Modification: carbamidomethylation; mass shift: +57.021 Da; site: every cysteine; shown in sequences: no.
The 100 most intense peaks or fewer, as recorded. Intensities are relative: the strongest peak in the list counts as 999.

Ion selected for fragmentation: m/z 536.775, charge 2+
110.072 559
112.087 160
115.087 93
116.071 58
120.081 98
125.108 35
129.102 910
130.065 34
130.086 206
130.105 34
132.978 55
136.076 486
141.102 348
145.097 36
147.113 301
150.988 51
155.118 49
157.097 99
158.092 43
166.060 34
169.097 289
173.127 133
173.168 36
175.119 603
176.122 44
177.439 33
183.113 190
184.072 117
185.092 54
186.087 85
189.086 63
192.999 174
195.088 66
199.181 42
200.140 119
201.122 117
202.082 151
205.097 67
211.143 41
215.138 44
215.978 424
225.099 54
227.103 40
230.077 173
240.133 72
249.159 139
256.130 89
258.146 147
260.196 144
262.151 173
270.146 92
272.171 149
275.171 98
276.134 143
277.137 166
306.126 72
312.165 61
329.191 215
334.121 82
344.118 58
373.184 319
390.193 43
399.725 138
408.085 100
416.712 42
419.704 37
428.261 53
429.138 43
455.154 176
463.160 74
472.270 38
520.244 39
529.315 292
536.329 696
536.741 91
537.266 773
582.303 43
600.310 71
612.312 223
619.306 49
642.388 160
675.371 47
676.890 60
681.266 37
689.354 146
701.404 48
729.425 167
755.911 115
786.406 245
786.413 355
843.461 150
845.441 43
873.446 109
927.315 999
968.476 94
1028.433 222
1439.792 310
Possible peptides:
#1 NDNSLTVGPR | 99%
Calculated monoisotopic mass: 1071.5309 Da | Matched intensity: 16% | Cleavages seen: 8 of 9 | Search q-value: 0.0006 | Protein match: Catalase (LOC100826491, I1HA44) | Taxon: Brachypodium distachyon | Specificity: one end was not made by the enzyme | Order taken from the database: N1-D2
Assigned peaks: [(175.119, "y(1)"), (529.315, "y(5)"), (329.191, "y(3)"), (230.077, "b(2)"), (729.425, "y(7)"), (642.388, "y(6)"), (112.087, "imm. R-NH3"), (202.082, "a(2)"), (843.461, "y(8)"), (272.171, "y(2)"), (312.165, "y(3)-NH3"), (344.118, "b(3)"), (428.261, "y(4)"), (176.122, "y(1) 13C"), (158.092, "y(1)-NH3")]

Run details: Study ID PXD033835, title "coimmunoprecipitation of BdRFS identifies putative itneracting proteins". The sample was prepared from Brachypodium distachyon. Recorded for this sample: material: leaf; health: healthy; extract: co-immunoprecipitation eluate, in-gel trypsin digest. The peptides result from digestion with trypsin. Instrument for these spectra: Q Exactive HF. Multiply charged fragments may be listed at their singly charged m/z, since the data were charge-deconvoluted.